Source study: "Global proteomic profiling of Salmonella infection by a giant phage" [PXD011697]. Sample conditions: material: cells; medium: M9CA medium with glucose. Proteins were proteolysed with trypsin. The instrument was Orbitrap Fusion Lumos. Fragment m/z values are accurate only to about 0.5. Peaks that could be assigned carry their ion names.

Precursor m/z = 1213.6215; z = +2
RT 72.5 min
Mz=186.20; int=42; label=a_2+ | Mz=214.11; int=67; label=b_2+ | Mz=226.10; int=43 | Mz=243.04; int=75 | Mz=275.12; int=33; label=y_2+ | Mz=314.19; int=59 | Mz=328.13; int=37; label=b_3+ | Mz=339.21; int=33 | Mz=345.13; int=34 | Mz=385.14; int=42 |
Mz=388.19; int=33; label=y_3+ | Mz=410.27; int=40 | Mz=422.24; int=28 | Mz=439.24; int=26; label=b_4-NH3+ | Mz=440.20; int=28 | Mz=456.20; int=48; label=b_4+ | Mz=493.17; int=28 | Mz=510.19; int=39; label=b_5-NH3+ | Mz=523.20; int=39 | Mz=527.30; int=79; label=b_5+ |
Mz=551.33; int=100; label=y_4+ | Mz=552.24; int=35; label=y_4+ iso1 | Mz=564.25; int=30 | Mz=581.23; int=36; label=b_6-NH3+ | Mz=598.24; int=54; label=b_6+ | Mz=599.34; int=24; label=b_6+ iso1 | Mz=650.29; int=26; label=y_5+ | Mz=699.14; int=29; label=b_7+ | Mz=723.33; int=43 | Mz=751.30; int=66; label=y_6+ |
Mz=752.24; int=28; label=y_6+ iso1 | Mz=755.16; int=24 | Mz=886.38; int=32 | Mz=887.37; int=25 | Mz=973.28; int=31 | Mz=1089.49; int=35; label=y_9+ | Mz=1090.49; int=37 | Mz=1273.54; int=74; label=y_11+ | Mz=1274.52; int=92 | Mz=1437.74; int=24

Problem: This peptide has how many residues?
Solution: Length: 21 residues.

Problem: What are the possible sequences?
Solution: NVNQAATQYYPSPQITVYLQK
Confidence in the match: 0.99
Other possibilities: none close